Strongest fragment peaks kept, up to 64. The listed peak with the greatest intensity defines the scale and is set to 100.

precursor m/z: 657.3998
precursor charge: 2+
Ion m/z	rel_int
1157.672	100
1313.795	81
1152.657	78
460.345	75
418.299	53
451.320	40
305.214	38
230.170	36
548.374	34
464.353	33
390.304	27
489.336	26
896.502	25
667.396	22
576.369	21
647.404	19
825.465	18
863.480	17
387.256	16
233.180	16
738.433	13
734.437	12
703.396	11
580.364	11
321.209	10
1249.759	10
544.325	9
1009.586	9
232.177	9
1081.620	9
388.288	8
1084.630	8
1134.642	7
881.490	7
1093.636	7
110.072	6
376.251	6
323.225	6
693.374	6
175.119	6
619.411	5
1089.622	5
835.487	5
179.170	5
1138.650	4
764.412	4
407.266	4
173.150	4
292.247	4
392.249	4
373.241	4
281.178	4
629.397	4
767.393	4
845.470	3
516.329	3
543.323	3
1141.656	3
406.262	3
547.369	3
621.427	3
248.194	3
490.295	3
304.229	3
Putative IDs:
  [TMTpro]-LASASEK[TMTpro], probability 0.99
Mods: a TMTpro tag on the N-terminus and a TMTpro tag on K7
Elemental formula: C45[13C]14H102N10[15N]4O18
Precursor error: +0.2 ppm
Explained intensity: 46%
Bond coverage: 6 of 6
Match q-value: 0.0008
From protein: WD repeat domain phosphoinositide-interacting protein 1 (WIPI1, Q5MNZ9)
Neutral mass: 1312.785 Da
Ion assignments: 1313.80 [p]; 418.30 [b1]; 451.32 [y1]; 305.21 [cleaved tag]; 548.37 [a3]; 390.30 [a1]; 489.34 [b2]; 896.50 [y6]; 667.40 [y3]; 576.37 [b3]; 647.40 [b4]; 825.47 [y5]; 863.48 [b6]; 738.43 [y4]; 734.44 [b5]; 580.36 [y2]; 619.41 [a4]; 835.49 [a6]; 629.40 [b4-18]; 845.47 [b6-18]

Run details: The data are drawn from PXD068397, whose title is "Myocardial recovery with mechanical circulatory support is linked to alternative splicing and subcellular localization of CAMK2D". Material from Homo sapiens was analysed. Peptides were produced with trypsin as the protease. What were the spectra measured on? Q Exactive HF-X. Charge deconvolution was applied to those fragments whose charge was readable.